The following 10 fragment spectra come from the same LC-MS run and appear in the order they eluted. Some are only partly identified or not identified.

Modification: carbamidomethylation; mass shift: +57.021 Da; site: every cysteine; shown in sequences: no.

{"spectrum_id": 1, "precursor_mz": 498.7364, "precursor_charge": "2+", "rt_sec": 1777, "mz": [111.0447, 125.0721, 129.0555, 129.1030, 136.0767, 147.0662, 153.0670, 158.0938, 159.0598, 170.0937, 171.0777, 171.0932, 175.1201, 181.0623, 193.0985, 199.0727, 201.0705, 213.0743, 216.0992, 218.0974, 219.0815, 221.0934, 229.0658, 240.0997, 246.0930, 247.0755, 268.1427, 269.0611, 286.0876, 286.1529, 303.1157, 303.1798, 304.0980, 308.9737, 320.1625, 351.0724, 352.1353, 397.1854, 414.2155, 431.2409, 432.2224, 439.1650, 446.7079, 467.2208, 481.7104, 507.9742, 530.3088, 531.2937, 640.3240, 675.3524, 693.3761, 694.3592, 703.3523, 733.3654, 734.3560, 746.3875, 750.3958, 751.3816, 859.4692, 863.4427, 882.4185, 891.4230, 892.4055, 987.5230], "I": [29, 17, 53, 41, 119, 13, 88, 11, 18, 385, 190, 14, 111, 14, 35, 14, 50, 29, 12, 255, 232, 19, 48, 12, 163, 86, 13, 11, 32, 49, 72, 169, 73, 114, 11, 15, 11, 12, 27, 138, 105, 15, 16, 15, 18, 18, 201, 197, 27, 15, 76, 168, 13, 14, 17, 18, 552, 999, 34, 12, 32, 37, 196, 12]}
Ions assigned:
- 175.1201: y1 +R
- 303.1798: y2 +Q
- 432.2224: y3 +Q[Deamidated]
- 531.2937: y4 +V
- 694.3592: y5 +Y
- 751.3816: y6 +G
- 882.4185: y7 +M
- 246.0930: b2 +NM
- 303.1157: b3 +G
- 158.0938: y1-NH3
- 286.1529: y2-NH3
- 414.2155: y3-H2O
- 734.3560: y6-NH3
- 229.0658: b2-NH3
- 286.0876: b3-NH3
- 218.0974: a2
- 193.0985: internal GY-CO
- 221.0934: internal GY
- 320.1625: internal GYV
- 352.1353: internal MGY
- 136.0767: immonium Y
What it could be:
- NMGYVQ[Deamidated]QR 98%
Elemental formula: C41H65N13O14S; Calculated monoisotopic mass: 995.4495 Da; Mass error: +8.8 ppm

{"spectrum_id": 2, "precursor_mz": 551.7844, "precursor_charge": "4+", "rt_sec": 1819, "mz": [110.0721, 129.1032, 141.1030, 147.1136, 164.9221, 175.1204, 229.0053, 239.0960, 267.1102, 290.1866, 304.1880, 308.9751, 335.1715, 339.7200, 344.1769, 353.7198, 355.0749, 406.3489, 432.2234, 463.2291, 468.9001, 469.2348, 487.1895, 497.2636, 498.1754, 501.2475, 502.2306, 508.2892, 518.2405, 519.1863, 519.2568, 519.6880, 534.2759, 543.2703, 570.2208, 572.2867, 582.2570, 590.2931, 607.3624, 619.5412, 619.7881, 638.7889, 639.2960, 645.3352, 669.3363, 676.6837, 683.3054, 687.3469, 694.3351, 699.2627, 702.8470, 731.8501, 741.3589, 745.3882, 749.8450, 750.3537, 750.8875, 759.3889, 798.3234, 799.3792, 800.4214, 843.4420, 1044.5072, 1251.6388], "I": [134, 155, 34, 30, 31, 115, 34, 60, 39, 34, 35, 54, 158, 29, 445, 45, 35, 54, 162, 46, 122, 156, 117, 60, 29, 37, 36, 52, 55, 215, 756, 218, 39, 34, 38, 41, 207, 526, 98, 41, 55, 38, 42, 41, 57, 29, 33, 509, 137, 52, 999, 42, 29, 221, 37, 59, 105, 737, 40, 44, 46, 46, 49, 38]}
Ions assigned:
- 175.1204: y1 +R
- 432.2234: y3 +QE
- 519.2568: y4 +S
- 590.2931: y5 +A
- 687.3469: y6 +P
- 344.1769: y6²⁺
- 800.4214: y7 +L
- 1044.5072: y9 +ED
- 749.8450: y13²⁺
- 799.3792: y14²⁺ +V
- 508.2892: b4
- 607.3624: b5 +V
- 304.1880: b5²⁺
- 353.7198: b6²⁺ +V
- 645.3352: b11²⁺
- 702.8470: b12²⁺ +D
- 468.9001: b12³⁺
- 759.3889: b13²⁺ +L
- 843.4420: b15²⁺ +PA
- 501.2475: y4-H2O
- 502.2306: y4-NH3
- 572.2867: y5-H2O
- 669.3363: y6-H2O
- 335.1715: y6-H2O²⁺
- 694.3351: b12-NH3²⁺
- 267.1102: internal HQ[Deamidated]
- 110.0721: immonium H
- 469.2348: b12³⁺ isotope
What it could be:
- KLHQ[Deamidated]VVETSHEDLPASQER 99%
Elemental formula: C93H150N28O34; Calculated monoisotopic mass: 2203.0869 Da; Mass error: +9.8 ppm

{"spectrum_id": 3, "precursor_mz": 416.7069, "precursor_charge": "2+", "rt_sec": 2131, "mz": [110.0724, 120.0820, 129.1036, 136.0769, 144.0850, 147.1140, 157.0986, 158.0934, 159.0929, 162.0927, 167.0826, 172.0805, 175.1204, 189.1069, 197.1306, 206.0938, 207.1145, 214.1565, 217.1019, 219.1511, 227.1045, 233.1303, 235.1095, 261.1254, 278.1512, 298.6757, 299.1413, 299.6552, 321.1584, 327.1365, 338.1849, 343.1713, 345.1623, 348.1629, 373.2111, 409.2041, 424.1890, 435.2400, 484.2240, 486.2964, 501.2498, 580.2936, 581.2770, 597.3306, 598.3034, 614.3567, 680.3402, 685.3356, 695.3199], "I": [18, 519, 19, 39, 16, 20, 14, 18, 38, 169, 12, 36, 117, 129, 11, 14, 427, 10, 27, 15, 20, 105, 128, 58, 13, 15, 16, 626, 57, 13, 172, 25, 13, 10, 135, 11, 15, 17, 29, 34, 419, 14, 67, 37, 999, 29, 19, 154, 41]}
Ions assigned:
- 175.1204: y1 +R
- 338.1849: y2 +Y
- 501.2498: y3 +Y
- 598.3034: y4 +P
- 299.6552: y4²⁺
- 685.3356: y5 +S
- 343.1713: y5²⁺
- 235.1095: b2 +FS
- 158.0934: y1-NH3
- 321.1584: y2-NH3
- 484.2240: y3-NH3
- 580.2936: y4-H2O
- 581.2770: y4-NH3
- 217.1019: b2-H2O
- 207.1145: a2
- 233.1303: internal PY-CO
- 261.1254: internal PY
- 299.1413: internal YY-CO
- 327.1365: internal YY
- 424.1890: internal PYY
- 120.0820: immonium F
- 136.0769: immonium Y
What it could be:
- FSPYYR 99%
Elemental formula: C41H53N9O10; Calculated monoisotopic mass: 831.3915 Da; Mass error: +9.2 ppm

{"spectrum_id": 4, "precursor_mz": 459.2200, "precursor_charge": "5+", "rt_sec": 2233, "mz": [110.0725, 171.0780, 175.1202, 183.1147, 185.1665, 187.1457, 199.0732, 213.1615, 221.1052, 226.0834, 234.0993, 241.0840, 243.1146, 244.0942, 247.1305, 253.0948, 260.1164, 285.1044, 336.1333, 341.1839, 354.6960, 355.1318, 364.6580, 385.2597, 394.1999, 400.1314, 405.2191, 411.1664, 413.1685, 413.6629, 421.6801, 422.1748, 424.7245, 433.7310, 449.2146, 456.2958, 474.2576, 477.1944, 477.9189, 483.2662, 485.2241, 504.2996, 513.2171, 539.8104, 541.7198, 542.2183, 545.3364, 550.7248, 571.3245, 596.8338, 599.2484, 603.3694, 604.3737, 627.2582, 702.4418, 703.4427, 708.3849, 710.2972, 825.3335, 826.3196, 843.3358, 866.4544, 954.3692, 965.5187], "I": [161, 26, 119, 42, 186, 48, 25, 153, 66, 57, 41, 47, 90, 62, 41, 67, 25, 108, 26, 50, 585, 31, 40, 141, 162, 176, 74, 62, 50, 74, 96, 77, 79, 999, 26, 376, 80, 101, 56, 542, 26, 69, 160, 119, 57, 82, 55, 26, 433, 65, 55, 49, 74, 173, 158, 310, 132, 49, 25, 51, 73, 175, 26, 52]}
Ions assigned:
- 175.1202: y1 +R
- 385.2597: y3 +PI
- 456.2958: y4 +A
- 571.3245: y5 +D
- 708.3849: y6 +H
- 354.6960: y6²⁺
- 405.2191: y7²⁺ +T
- 866.4544: y8 +G
- 433.7310: y8²⁺
- 965.5187: y9 +V
- 483.2662: y9²⁺
- 539.8104: y10²⁺ +L
- 596.8338: y11²⁺ +N
- 285.1044: b2 +M[Oxidation]H
- 400.1314: b3 +D
- 513.2171: b4 +L
- 627.2582: b5 +N
- 364.6580: b6²⁺ +T
- 843.3358: b7 +D
- 422.1748: b7²⁺
- 550.7248: b9²⁺ +QE
- 424.7245: y8-H2O²⁺
- 474.2576: y9-H2O²⁺
- 221.1052: b2-CH4SO
- 336.1333: b3-CH4SO
- 449.2146: b4-CH4SO
- 710.2972: b6-H2O
- 825.3335: b7-H2O
- 413.1685: b7-H2O²⁺
- 413.6629: b7-NH3²⁺
- 954.3692: b8-NH3
- 477.1944: b8-H2O²⁺
- 541.7198: b9-H2O²⁺
- 485.2241: a4
- 185.1665: internal LV-CO
- 213.1615: internal LV
- 244.0942: internal DQ
- 253.0948: internal HD
- 411.1664: internal GTHD
- 110.0725: immonium H
What it could be:
- M[Oxidation]HDLNTDQENLVGTHDAPIR 90%
Elemental formula: C94H150N30O35S; Calculated monoisotopic mass: 2291.0601 Da; Mass error: +1.6 ppm

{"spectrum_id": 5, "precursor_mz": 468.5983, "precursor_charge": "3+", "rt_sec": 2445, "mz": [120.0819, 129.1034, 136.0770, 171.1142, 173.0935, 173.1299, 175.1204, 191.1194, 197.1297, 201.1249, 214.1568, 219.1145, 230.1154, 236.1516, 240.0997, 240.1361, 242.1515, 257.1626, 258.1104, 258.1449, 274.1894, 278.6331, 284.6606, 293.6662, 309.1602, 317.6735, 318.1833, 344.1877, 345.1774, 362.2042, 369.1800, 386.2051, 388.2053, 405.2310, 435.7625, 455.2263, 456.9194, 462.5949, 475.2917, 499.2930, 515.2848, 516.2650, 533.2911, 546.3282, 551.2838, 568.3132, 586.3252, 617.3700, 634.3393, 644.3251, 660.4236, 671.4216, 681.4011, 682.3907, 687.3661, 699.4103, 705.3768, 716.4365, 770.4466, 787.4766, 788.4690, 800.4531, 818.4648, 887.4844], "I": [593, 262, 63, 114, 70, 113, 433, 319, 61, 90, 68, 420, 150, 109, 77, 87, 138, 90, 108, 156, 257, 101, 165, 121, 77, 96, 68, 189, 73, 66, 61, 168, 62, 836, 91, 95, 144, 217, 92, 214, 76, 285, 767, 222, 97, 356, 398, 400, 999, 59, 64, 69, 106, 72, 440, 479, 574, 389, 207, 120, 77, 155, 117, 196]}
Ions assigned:
- 175.1204: y1 +R
- 274.1894: y2 +V
- 405.2310: y3 +M
- 533.2911: y4 +Q
- 634.3393: y5 +T
- 317.6735: y5²⁺
- 705.3768: y6 +A
- 818.4648: y7 +L
- 258.1449: b2 +KQ[Deamidated]
- 386.2051: b3 +Q
- 499.2930: b4 +I
- 586.3252: b5 +S
- 293.6662: b5²⁺
- 699.4103: b6 +L
- 770.4466: b7 +A
- 257.1626: y2-NH3
- 388.2053: y3-NH3
- 516.2650: y4-NH3
- 309.1602: y5-NH3²⁺
- 687.3661: y6-H2O
- 344.1877: y6-H2O²⁺
- 800.4531: y7-H2O
- 887.4844: y8-H2O
- 240.1361: b2-H2O
- 369.1800: b3-NH3
- 568.3132: b5-H2O
- 284.6606: b5-H2O²⁺
- 681.4011: b6-H2O
- 462.5949: precursor-H2O³⁺
- 173.0935: internal AT
- 173.1299: internal IS-CO
- 201.1249: internal IS
- 214.1568: internal QI-CO
- 230.1154: internal TQ
- 242.1515: internal QI
- 258.1104: internal Q[Deamidated]Q
What it could be:
- KQ[Deamidated]QISLATQMVR 75%
- KQQ[Deamidated]ISLATQMVR 25%
Too few site-determining ions to place the modification firmly.

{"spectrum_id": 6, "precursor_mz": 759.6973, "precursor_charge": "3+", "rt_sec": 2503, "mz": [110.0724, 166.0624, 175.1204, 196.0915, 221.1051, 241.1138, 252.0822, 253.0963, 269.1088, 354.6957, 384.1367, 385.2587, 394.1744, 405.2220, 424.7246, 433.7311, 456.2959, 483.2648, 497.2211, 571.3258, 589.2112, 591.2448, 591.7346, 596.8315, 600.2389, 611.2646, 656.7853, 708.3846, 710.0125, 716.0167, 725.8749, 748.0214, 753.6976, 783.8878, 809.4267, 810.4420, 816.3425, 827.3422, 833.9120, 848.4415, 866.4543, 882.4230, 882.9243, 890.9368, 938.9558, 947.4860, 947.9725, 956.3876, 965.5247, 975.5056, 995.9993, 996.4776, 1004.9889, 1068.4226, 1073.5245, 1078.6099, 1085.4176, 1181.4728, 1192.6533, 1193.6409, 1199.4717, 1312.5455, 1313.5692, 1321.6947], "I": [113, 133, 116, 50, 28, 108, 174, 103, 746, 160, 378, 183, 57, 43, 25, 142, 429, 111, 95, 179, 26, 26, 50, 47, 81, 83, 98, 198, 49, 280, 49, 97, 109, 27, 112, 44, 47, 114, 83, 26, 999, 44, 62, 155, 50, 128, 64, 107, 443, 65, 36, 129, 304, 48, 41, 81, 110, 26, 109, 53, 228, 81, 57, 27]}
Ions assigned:
- 175.1204: y1 +R
- 385.2587: y3 +PI
- 456.2959: y4 +A
- 571.3258: y5 +D
- 708.3846: y6 +H
- 354.6957: y6²⁺
- 809.4267: y7 +T
- 405.2220: y7²⁺
- 866.4543: y8 +G
- 433.7311: y8²⁺
- 965.5247: y9 +V
- 483.2648: y9²⁺
- 1078.6099: y10 +L
- 1192.6533: y11 +N
- 596.8315: y11²⁺
- 1321.6947: y12 +E
- 725.8749: y13²⁺ +Q[Deamidated]
- 833.9120: y15²⁺ +TD
- 890.9368: y16²⁺ +N
- 947.4860: y17²⁺ +L
- 1004.9889: y18²⁺ +D
- 1073.5245: y19²⁺ +H
- 716.0167: y19³⁺
- 269.1088: b2 +MH
- 384.1367: b3 +D
- 497.2211: b4 +L
- 611.2646: b5 +N
- 827.3422: b7 +TD
- 956.3876: b8 +Q[Deamidated]
- 1199.4717: b10 +EN
- 600.2389: b10²⁺
- 1312.5455: b11 +L
- 656.7853: b11²⁺
- 848.4415: y8-H2O
- 424.7246: y8-H2O²⁺
- 882.4230: y16-NH3²⁺
- 938.9558: y17-NH3²⁺
- 996.4776: y18-NH3²⁺
- 1181.4728: b10-H2O
- 241.1138: a2
- 753.6976: precursor-H2O³⁺
- 253.0963: internal HD
- 110.0724: immonium H
- 882.9243: y16-NH3²⁺ isotope
What it could be:
- MHDLNTDQ[Deamidated]ENLVGTHDAPIR 99%
Elemental formula: C94H149N29O35S; Calculated monoisotopic mass: 2276.0492 Da; Mass error: +9.2 ppm

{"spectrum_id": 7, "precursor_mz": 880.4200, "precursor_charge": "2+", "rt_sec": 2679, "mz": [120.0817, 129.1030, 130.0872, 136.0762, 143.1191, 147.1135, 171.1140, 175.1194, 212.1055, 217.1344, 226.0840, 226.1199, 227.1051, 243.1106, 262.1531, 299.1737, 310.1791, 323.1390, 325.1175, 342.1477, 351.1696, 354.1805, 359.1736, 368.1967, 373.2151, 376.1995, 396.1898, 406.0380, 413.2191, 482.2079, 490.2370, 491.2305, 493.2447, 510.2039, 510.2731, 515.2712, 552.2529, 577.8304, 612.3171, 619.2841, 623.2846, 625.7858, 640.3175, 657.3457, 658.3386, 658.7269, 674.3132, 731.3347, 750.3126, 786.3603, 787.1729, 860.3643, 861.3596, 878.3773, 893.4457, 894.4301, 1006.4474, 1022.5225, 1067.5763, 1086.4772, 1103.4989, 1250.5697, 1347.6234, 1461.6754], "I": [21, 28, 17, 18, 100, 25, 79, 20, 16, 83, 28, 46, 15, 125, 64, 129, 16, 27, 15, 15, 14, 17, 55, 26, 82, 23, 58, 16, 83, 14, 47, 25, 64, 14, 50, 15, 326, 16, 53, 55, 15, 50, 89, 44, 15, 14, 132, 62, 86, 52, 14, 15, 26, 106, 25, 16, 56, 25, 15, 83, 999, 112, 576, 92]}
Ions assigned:
- 175.1194: y1 +R
- 262.1531: y2 +S
- 376.1995: y3 +N
- 490.2370: y4 +N
- 619.2841: y5 +Q[Deamidated]
- 878.3773: y7 +QM
- 1006.4474: y8 +Q
- 1103.4989: y9 +P
- 552.2529: y9²⁺
- 1250.5697: y10 +F
- 625.7858: y10²⁺
- 1347.6234: y11 +P
- 674.3132: y11²⁺
- 1461.6754: y12 +N
- 731.3347: y12²⁺
- 171.1140: b2 +GL
- 299.1737: b3 +Q
- 413.2191: b4 +N
- 510.2731: b5 +P
- 657.3457: b6 +F
- 359.1736: y3-NH3
- 860.3643: y7-H2O
- 861.3596: y7-NH3
- 1086.4772: y9-NH3
- 786.3603: y13-H2O²⁺
- 396.1898: b4-NH3
- 493.2447: b5-NH3
- 640.3175: b6-NH3
- 143.1191: a2
- 212.1055: internal NP
- 226.1199: internal PQ
- 243.1106: internal QN
- 354.1805: internal PQQ
- 120.0817: immonium F
What it could be:
- GLQNPFPQQMQ[Deamidated]NNSR 65%
- GLQNPFPQQMQN[Deamidated]NSR 30%
Too few site-determining ions to place the modification firmly.

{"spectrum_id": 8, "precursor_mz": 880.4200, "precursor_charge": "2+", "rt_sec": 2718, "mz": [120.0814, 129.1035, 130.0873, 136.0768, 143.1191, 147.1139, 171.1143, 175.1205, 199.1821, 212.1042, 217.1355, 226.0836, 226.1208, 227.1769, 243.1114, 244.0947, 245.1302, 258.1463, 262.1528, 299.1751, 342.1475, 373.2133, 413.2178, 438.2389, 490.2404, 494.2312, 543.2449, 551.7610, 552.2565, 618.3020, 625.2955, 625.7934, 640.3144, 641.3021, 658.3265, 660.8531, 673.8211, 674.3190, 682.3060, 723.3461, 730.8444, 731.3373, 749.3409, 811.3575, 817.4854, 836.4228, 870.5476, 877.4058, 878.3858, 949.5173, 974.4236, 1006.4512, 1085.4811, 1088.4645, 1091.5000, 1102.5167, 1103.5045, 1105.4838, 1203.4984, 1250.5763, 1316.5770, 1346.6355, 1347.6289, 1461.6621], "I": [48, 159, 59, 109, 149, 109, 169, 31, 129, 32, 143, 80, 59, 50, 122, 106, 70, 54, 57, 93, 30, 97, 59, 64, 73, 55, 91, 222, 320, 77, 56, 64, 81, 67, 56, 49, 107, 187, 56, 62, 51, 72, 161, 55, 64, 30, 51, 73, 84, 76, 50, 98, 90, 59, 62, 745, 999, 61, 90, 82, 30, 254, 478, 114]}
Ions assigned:
- 175.1205: y1 +R
- 262.1528: y2 +S
- 490.2404: y4 +NN
- 618.3020: y5 +Q
- 749.3409: y6 +M
- 878.3858: y7 +Q[Deamidated]
- 1006.4512: y8 +Q
- 1103.5045: y9 +P
- 552.2565: y9²⁺
- 1250.5763: y10 +F
- 625.7934: y10²⁺
- 1347.6289: y11 +P
- 674.3190: y11²⁺
- 1461.6621: y12 +N
- 731.3373: y12²⁺
- 171.1143: b2 +GL
- 299.1751: b3 +Q
- 413.2178: b4 +N
- 245.1302: y2-NH3
- 1085.4811: y9-H2O
- 543.2449: y9-H2O²⁺
- 640.3144: b6-NH3
- 143.1191: a2
- 212.1042: internal NP
- 226.1208: internal PQ
- 243.1114: internal QN
- 120.0814: immonium F
What it could be:
- GLQNPFPQQ[Deamidated]MQNNSR 55%
- GLQNPFPQ[Deamidated]QMQNNSR 35%
- GLQN[Deamidated]PFPQQMQNNSR 10%
Too few site-determining ions to place the modification firmly.

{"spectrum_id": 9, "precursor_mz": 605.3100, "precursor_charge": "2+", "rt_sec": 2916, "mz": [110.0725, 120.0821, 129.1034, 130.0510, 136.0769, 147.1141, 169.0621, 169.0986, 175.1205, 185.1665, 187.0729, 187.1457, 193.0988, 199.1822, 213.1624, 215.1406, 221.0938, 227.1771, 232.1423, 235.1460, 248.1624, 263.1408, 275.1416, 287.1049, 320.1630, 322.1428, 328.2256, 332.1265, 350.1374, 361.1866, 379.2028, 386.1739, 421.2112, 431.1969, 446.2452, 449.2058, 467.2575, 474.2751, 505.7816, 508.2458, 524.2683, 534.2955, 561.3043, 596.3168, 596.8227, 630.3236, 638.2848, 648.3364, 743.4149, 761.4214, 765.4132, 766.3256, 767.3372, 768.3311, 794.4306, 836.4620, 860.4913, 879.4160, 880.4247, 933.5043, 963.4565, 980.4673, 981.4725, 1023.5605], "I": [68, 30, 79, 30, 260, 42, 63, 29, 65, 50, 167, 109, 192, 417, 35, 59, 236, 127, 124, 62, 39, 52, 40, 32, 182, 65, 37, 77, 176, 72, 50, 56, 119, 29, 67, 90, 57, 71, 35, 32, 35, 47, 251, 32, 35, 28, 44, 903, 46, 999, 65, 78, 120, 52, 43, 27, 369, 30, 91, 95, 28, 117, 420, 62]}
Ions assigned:
- 175.1205: y1 +R
- 232.1423: y2 +G
- 361.1866: y3 +E
- 474.2751: y4 +I
- 561.3043: y5 +S
- 648.3364: y6 +S
- 761.4214: y7 +L
- 860.4913: y8 +V
- 1023.5605: y9 +Y
- 187.0729: b2 +Q[Deamidated]G
- 350.1374: b3 +Y
- 449.2058: b4 +V
- 630.3236: y6-H2O
- 743.4149: y7-H2O
- 169.0621: b2-H2O
- 332.1265: b3-H2O
- 431.1969: b4-H2O
- 322.1428: a3
- 421.2112: a4
- 185.1665: internal VL-CO
- 193.0988: internal GY-CO
- 213.1624: internal VL
- 221.0938: internal GY
- 235.1460: internal YV-CO
- 263.1408: internal YV
- 320.1630: internal GYV
- 136.0769: immonium Y
What it could be:
- Q[Deamidated]GYVLSSIEGR 90%
Elemental formula: C52H84N14O19; Calculated monoisotopic mass: 1208.6037 Da; Mass error: +1.4 ppm

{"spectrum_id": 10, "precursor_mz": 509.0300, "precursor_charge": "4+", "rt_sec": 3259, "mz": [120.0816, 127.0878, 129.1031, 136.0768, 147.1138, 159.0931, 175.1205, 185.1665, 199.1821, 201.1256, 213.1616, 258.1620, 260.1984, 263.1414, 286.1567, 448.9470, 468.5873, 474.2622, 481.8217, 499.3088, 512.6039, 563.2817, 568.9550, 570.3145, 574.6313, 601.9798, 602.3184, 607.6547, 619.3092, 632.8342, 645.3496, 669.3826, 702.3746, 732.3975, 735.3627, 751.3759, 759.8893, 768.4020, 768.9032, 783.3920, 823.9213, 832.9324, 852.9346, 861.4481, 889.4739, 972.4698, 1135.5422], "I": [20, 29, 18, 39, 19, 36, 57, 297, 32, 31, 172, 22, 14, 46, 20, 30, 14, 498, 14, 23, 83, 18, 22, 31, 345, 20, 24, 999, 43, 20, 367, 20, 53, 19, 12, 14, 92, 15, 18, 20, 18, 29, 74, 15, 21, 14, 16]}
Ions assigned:
- 175.1205: y1 +R
- 474.2622: y11³⁺
- 768.4020: y12²⁺ +D
- 512.6039: y12³⁺
- 861.4481: y13²⁺ +W
- 574.6313: y13³⁺
- 607.6547: y14³⁺ +V
- 645.3496: y15³⁺ +L
- 213.1616: b2 +VL
- 570.3145: y4-NH3
- 669.3826: y5-NH3
- 889.4739: y7-NH3
- 702.3746: y11-NH3²⁺
- 759.8893: y12-NH3²⁺
- 852.9346: y13-NH3²⁺
- 185.1665: a2
- 258.1620: internal VW-CO
- 263.1414: internal YV
- 286.1567: internal VW
- 136.0768: immonium Y
- 159.0931: immonium W
- 768.9032: y12²⁺ isotope
What it could be:
- VLVWDLRNMGYVQQRR 90%
Elemental formula: C90H145N29O23S; Calculated monoisotopic mass: 2032.0789 Da; Mass error: +5.9 ppm

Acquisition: The sample was obtained from Homo sapiens. Digestion enzyme: trypsin. Tandem mass spectra were obtained by HCD.